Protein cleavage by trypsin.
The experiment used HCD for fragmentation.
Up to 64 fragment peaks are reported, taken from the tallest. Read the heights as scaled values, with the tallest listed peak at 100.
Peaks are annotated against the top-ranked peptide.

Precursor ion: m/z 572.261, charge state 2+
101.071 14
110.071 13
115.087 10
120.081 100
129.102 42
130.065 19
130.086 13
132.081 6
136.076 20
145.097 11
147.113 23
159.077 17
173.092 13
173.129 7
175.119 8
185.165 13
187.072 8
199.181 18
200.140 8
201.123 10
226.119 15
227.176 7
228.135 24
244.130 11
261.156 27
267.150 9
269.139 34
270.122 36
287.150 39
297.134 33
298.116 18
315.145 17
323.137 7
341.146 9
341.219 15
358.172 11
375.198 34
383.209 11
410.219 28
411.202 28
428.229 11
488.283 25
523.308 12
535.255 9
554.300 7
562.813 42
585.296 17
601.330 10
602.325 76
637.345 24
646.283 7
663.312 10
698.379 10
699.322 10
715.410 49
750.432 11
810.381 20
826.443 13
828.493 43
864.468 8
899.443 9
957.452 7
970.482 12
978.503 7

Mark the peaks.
{"y1+": 147.113, "y4+": 535.255, "y5+": 663.312, "y6+": 810.381, "y7+": 957.452, "b2+": 187.072, "y1-H2O+": 129.102, "y1-NH3+": 130.086, "y2-H2O+": 244.130, "y5-NH3+": 646.283, "a2+": 159.077, "imm(Q)": 101.071, "imm(F)": 120.081}

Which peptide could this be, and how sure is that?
{"DAFFQC[Carbamidomethyl]LDK": 0.99}

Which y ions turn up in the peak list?
y1, y4, y5, y6 and y7.

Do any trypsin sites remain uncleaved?
Missed sites: 0.